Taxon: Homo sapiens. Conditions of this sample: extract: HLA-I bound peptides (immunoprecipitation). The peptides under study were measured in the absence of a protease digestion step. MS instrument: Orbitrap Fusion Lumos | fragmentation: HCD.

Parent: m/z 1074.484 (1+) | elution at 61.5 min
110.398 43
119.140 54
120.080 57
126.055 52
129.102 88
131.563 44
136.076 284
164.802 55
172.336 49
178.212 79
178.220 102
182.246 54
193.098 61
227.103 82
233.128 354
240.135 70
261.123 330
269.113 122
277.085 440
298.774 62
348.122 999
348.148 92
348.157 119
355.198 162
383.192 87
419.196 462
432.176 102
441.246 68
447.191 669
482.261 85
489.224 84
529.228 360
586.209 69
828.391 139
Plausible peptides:
- M(+15.99)EAVVPYSY | confident
Mods: oxidation on M1 | Elemental formula: C49H71N9O16S | Calculated monoisotopic mass: 1073.4739 Da | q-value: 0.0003 | Taxon: Homo sapiens | Neutral mass: 1073.477 Da
Assigned peaks: 136.076 -> immonium Y, 233.128 -> internal PY-28, 261.123 -> internal PY, 269.113 -> y2, 277.085 -> b2, 348.122 -> b3, 348.157 -> internal PYS, 383.192 -> b4-64, 419.196 -> a4, 432.176 -> y3, 447.191 -> b4, 482.261 -> b5-64, 529.228 -> y4